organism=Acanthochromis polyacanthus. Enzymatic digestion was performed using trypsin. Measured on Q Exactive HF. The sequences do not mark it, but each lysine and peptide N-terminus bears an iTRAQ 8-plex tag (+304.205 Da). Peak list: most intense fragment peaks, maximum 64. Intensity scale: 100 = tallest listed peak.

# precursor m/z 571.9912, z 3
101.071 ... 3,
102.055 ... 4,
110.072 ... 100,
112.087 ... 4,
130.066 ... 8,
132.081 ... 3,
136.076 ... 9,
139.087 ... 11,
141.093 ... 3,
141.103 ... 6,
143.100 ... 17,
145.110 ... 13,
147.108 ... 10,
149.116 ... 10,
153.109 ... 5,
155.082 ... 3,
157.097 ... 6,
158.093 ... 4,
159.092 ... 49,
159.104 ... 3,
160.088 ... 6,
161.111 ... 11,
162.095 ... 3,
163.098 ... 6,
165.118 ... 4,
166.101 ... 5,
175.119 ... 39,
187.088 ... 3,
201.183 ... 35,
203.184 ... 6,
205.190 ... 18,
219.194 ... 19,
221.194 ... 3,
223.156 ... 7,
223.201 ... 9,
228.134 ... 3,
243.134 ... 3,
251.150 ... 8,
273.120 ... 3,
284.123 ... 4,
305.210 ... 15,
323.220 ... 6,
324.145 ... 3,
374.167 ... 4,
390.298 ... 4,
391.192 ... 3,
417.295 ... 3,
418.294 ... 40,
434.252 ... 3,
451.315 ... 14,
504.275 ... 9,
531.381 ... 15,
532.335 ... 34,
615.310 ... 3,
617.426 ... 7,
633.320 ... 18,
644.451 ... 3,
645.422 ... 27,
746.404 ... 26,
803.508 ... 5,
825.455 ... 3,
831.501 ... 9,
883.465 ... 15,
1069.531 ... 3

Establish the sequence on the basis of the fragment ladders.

The neutral mass calculated from the precursor m/z 571.9912 and charge 3+ is 1712.952 Da.

The y ladder begins at 19.018 (water plus a proton) and is read from the C-terminus:
y1 175.119: +156.101 = R
y3 391.192: +216.073 = a gap consistent with D + T, or E + S
y4 504.275: +113.083 = L/I
y5 633.320: +129.045 = E
y6 746.404: +113.084 = L/I
y7 883.465: +137.061 = H
y8 1069.531: +186.066 = W
Taking the last y ion from MH+ leaves 644.43 = an open gap

Reading from the N-terminal end, the b series starts at a proton (1.007):
b1 418.294: +417.287 = L/I with the terminal +304.21
b2 532.335: +114.041 = N
b3 645.422: +113.087 = L/I
b4 831.501: +186.079 = W

So far the sequence reads LNLWHLEL[216.073 Da]R, with masses in place of the unread parts. Leu and Ile weigh the same, so both are written L.

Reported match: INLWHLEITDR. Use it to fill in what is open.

Gap 216.073 -> TD (216.075)
Peptide mass: 1712.952 Da (calculated).

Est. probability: 0.99
Ion assignments:
| m/z | ion |
|---|---|
| 102.055 | imm(E) |
| 110.072 | imm(H) |
| 112.087 | imm(R-NH3) |
| 158.093 | y1-NH3 |
| 159.092 | imm(W) |
| 175.119 | y1 |
| 223.156 | internal-HL-CO |
| 228.134 | internal-NL |
| 243.134 | internal-LE |
| 251.150 | internal-HL |
| 273.120 | y2-NH3 |
| 305.210 | whole tag |
| 324.145 | internal-WH |
| 374.167 | y3-NH3 |
| 390.298 | a1 |
| 391.192 | y3 |
| 418.294 | b1 |
| 504.275 | y4 |
| 532.335 | b2 |
| 615.310 | y5-H2O |
| 617.426 | a3 |
| 633.320 | y5 |
| 645.422 | b3 |
| 746.404 | y6 |
| 803.508 | a4 |
| 831.501 | b4 |
| 883.465 | y7 |
| 1069.531 | y8 |